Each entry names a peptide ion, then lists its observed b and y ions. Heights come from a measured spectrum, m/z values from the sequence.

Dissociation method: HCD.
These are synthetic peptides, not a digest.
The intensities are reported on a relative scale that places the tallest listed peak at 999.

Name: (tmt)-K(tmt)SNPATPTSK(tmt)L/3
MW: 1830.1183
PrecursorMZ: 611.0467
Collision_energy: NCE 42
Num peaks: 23
294.22 50 b1++
337.73 90 b2++
387.75 60 y5++
394.76 999 b3++
438.27 10 y6++
443.28 360 b4++
478.80 769 b5++
489.36 120 y2
529.32 280 b6++
576.39 250 y3
579.34 10 y9++
587.43 80 b1
628.37 10 b8++
674.46 40 b2
677.44 220 y4
774.49 709 y5
788.50 240 b3
875.54 170 y6
946.58 40 y7
956.59 80 b5
1043.63 70 y8
1057.64 70 b6
1244.70 10 y10

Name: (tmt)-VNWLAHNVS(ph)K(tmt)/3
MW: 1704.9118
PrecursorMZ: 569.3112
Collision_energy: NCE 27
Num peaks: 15
376.28 250 y1
378.70 80 y4++
443.28 30 b2
447.23 390 y5++
475.77 639 b6++
482.74 80 y6++
532.80 999 b7++
543.27 200 y2
582.33 400 b8++
629.36 90 b3
642.34 100 y3
742.44 120 b4
756.39 170 y4
813.48 430 b5
950.54 30 b6

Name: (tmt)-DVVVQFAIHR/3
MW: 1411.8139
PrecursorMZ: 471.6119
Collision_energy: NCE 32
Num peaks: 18
175.12 190 y1
213.13 20 y3++
248.65 10 y4++
312.18 120 y2
322.19 30 y5++
345.20 70 b1
425.26 170 y3
444.27 410 b2
496.30 320 y4
543.33 999 b3
642.40 440 b4
643.37 519 y5
770.46 210 b5
771.43 290 y6
870.49 60 y7
917.53 10 b6
988.57 20 b7
1101.65 10 b8

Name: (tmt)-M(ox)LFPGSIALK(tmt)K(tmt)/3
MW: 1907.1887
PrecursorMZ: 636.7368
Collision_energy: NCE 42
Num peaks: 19
367.27 47 y2++
376.28 375 y1
377.21 203 b1
423.81 109 y3++
459.33 156 y4++
490.29 125 b2
515.87 125 y5++
559.39 94 y6++
587.90 78 y7++
636.43 999 y8++
709.96 219 y9++
733.53 172 y2
766.50 78 y10++
846.62 109 y3
878.46 31 b6
917.65 140 y4
1030.74 31 y5
1174.79 47 y7
1271.85 203 y8

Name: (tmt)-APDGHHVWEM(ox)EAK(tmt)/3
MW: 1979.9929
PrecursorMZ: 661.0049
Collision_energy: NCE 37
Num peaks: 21
301.21 180 b1
354.19 100 b5++
376.28 200 y1
422.72 679 b6++
447.31 220 y2
472.25 230 b7++
513.29 260 b3
565.29 50 b8++
570.31 170 b4
576.36 140 y3
629.81 80 b9++
637.82 30 y8++
706.35 50 y9++
707.37 999 b5
723.39 60 y4
840.90 20 y12++
844.43 90 b6
852.43 70 y5
943.49 40 b7
1038.51 120 y6
1137.58 30 y7

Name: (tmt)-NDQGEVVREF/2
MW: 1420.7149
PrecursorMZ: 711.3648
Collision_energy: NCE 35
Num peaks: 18
166.09 60 y1
295.13 30 y2
344.21 220 b1
451.23 110 y3
459.24 999 b2
550.30 170 y4
564.30 500 b8++
587.30 180 b3
628.83 260 b9++
644.32 150 b4
649.37 260 y5
773.36 819 b5
778.41 20 y6
835.43 170 y7
872.43 569 b6
963.49 659 y8
971.50 200 b7
1078.52 130 y9

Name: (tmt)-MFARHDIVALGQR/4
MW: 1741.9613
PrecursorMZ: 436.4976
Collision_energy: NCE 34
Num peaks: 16
175.12 50 y1
237.15 10 y4++
303.18 10 y2
329.84 120 b6+++
360.20 230 y3
361.21 40 b1
368.21 30 b4++
436.25 10 y8++
436.74 30 b5++
473.28 160 y4
494.26 999 b6++
544.32 230 y5
550.80 280 b7++
600.33 130 b8++
635.85 80 b9++
643.39 30 y6

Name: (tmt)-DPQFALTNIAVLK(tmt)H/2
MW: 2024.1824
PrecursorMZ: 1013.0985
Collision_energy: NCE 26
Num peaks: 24
156.08 20 y1
345.20 430 b1
513.33 120 y2
570.31 50 b3
626.42 140 y3
717.38 50 b4
725.49 60 y4
788.41 100 b5
796.52 100 y5
841.00 330 y13++
901.50 90 b6
909.61 20 y6
935.56 999 b13++
1002.55 40 b7
1023.65 40 y7
1116.59 30 b8
1124.70 100 y8
1229.67 50 b9
1237.78 50 y9
1308.82 50 y10
1399.78 40 b11
1455.89 30 y11
1512.86 30 b12
1681.00 120 y13